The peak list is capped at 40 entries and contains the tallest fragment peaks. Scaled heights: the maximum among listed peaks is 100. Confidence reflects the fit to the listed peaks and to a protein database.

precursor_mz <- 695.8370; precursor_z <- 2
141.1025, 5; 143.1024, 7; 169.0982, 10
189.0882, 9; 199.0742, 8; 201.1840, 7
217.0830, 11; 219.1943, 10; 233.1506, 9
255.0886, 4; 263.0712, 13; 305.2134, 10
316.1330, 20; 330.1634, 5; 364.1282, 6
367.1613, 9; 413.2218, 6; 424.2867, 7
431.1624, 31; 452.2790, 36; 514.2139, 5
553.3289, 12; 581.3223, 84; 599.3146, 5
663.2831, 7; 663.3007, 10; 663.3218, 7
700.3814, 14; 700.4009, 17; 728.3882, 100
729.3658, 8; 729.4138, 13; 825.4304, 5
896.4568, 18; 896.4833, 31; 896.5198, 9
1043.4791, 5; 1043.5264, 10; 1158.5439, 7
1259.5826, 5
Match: (itraq8)-FEFPAM(ox)DTL (high)
Mods: an iTRAQ 8-plex tag on the N-terminus and oxidation on M6 | Explained intensity: 70% | Precursor neutral mass: 1389.659 Da | Order taken from the database: none
Peaks accounted for:
141.1025, 5 [internal PA-CO]; 143.1024, 7 [unknown]; 169.0982, 10 [internal PA]
189.0882, 9 [internal DT-CO]; 199.0742, 8 [unknown]; 201.1840, 7 [unknown]
217.0830, 11 [internal DT]; 219.1943, 10 [unknown]; 233.1506, 9 [y2]
255.0886, 4 [unknown]; 263.0712, 13 [internal M(ox)D]; 305.2134, 10 [whole tag]
316.1330, 20 [internal PAM(ox)]; 330.1634, 5 [y3-H2O]; 364.1282, 6 [unknown]
367.1613, 9 [unknown]; 413.2218, 6 [unknown]; 424.2867, 7 [a1]
431.1624, 31 [unknown]; 452.2790, 36 [b1]; 514.2139, 5 [unknown]
553.3289, 12 [a2]; 581.3223, 84 [b2]; 599.3146, 5 [unknown]
663.2831, 7 [unknown]; 663.3007, 10 [y6]; 663.3218, 7 [unknown]
700.3814, 14 [unknown]; 700.4009, 17 [a3]; 728.3882, 100 [b3]
729.3658, 8 [unknown]; 729.4138, 13 [unknown]; 825.4304, 5 [b4]
896.4568, 18 [unknown]; 896.4833, 31 [b5]; 896.5198, 9 [unknown]
1043.4791, 5 [unknown]; 1043.5264, 10 [b6]; 1158.5439, 7 [b7]
1259.5826, 5 [b8]

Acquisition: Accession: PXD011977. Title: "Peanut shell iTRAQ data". Source species: Arachis hypogaea. Cleaved with trypsin. Recorded on TripleTOF 5600.